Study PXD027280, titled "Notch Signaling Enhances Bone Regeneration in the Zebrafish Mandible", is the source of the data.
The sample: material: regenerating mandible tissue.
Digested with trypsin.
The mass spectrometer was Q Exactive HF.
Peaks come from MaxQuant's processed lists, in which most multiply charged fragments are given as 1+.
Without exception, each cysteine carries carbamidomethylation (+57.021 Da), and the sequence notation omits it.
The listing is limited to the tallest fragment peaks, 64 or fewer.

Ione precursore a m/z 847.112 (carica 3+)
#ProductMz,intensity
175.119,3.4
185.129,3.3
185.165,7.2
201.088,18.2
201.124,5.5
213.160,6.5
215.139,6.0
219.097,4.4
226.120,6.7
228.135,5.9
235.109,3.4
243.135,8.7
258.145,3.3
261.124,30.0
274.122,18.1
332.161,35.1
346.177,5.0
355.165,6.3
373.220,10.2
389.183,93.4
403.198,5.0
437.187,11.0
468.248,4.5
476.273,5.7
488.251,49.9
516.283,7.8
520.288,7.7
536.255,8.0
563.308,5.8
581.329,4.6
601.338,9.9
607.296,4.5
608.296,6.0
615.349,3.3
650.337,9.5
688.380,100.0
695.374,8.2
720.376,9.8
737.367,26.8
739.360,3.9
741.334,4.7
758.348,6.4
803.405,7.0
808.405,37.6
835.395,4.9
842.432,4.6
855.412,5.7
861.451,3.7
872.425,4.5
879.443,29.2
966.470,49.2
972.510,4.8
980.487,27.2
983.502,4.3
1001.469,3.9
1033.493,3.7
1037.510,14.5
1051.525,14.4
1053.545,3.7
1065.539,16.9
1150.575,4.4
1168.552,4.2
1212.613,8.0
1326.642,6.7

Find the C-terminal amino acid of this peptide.
R = arginine.

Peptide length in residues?
A total of 22 residues.

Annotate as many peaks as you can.
y6 (688.380) | YPQ internal (389.183) | y8 (966.470) | y9 (1065.539) | y3 (373.220) | y12++ (720.376) | PQELLN internal (695.374) | y10 (1212.613) | y4 (520.288) | a2 (185.165) | y7 (803.405) | y11 (1326.642) | b2 (213.160) | PQE internal (355.165) | FPT internal (346.177) | PQELL internal (581.329) | PQEL internal (468.248) | y1 (175.119) | SIG internal (258.145) | b6-H2O (615.349)

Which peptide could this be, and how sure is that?
1) LVSIGYPQELLNFVYDPAFPTR 99%

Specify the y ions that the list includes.
y1, y3, y4, y6, y7, y8, y9, y10, y11 and y12.

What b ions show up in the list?
b2.

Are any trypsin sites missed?
No missed cleavages.

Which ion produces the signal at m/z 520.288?
At m/z 520.288 the ion is y4, which denotes the last 4 residues (FPTR), charge 1+.